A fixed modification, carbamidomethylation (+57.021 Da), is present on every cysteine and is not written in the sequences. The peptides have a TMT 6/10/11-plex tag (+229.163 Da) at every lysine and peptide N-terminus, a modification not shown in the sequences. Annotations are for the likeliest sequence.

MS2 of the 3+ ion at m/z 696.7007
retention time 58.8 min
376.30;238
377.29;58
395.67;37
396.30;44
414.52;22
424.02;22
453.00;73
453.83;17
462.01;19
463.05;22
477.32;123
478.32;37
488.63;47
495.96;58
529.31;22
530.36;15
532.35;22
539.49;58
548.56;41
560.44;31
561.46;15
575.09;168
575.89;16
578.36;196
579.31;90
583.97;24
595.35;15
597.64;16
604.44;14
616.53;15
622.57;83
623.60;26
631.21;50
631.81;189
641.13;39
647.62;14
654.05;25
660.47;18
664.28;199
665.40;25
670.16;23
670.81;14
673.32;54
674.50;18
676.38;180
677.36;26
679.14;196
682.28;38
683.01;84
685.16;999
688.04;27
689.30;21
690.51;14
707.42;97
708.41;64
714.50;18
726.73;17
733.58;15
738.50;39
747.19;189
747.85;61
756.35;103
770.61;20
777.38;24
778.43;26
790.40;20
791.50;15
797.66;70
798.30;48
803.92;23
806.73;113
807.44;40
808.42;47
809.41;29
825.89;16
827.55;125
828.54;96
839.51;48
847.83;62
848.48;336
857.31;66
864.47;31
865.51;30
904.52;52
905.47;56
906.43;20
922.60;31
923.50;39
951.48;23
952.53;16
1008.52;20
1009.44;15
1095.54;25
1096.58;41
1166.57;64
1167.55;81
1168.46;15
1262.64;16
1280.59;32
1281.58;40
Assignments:
y1 +K 376.30
y2 +T 477.32
y3 +T 578.36
y4 +E 707.42
y5 +T 808.42
y6 +N 922.60
b3 +GLE 529.31
b4 +F 676.38
b5 +T 777.38
b6 +S 864.47
b7 +S 951.48
b8 +G 1008.52
b9 +S 1095.54
b10 +A 1166.57
b11 +N 1280.59
b13++ +TE 756.35
b14++ +T 806.73
y6-H2O 904.52
y6-NH3 905.47
b11-H2O++ 631.81
y1 13C 377.29
y2 13C 478.32
y3 13C 579.31
b4 13C 677.36
y5 13C 809.41
y6-NH3 13C 906.43
b7 13C 952.53
b8 13C 1009.44
Candidate: GLEFTSSGSANTETTK
How sure: high, 99%
Modified residues: only the fixed ones; Molecular formula: C83[13C]8H148N20[15N]2O33; Calculated monoisotopic mass: 2087.0788 Da; Mass error: +0.7 ppm; Bond coverage: 13 of 15; Protein match: Non-selective voltage-gated ion channel VDAC1 (VDAC1, P21796); Protein's organism: Homo sapiens; Precursor neutral mass: 2087.080 Da; Peptide ends: one end was not made by the enzyme; Stretches of unproven order: G1-E3

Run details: Organism(s): Homo sapiens. Recorded for this sample: run type: fraction series; strain: Jurkat; material: cells; health: T-cell acute lymphoblastic leukemia cell line; time: 4 hours; tmt channels: vehicle (DMSO) x3, ALV1 1 µM, ALV2 1 µM; fraction: 4. Cleaved with trypsin. The instrument was Orbitrap Fusion Lumos, and the fragmentation method was CID. Low-resolution MS/MS; allow 0.5 m/z on fragment masses.